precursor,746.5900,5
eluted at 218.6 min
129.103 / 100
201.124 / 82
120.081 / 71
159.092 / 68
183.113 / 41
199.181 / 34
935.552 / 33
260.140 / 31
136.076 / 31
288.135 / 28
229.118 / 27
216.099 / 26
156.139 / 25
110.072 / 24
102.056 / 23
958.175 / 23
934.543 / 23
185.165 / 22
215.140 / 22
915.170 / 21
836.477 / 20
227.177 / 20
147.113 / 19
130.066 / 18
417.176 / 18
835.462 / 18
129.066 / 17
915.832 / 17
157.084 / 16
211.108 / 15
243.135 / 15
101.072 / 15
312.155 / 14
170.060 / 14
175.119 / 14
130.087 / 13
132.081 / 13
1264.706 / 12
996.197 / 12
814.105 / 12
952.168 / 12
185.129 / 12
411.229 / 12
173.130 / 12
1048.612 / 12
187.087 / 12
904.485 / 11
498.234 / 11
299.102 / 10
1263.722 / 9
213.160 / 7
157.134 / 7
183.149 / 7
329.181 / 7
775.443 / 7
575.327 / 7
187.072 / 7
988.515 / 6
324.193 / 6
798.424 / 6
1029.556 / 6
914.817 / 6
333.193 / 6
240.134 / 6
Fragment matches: 101.072 (immonium Q), 102.056 (a1), 129.103 (y1-H2O), 130.087 (y1-NH3), 147.113 (y1), 159.092 (immonium W), 201.124 (a2), 211.108 (b2-H2O), 229.118 (b2), 312.155 (b3-H2O), 329.181 (internal KEA), 333.193 (y2), 417.176 (internal TWE), 498.234 (b4-H2O), 575.327 (y4), 775.443 (y6), 904.485 (y7), 915.170 (y23(3+)), 958.175 (y24(3+))
Candidate peptides:
* EVTWEVLEGEVEKEALKKIIEDQQ[+0.9840]ESLNKWK (40%)
* EVTWEVLEGEVEKEALKKIIEDQ[+0.9840]QESLNKWK (35%)
* EVTWEVLEGEVEKEALKKIIEDQQESLNKWK selected as M+1 (15%)
Source protein: Lupus La protein (SSB, P05455) | Position in protein: 300-330 | Species: Homo sapiens | Observed mass: 3727.914 Da

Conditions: The biological material was derived from Homo sapiens. Sample conditions: material: peripheral blood mononuclear cells; treatment: untreated control; extract: cytoplasmic proteins; method: LC-MS/MS, Q Exactive. The protease used was trypsin. Frag. method: HCD.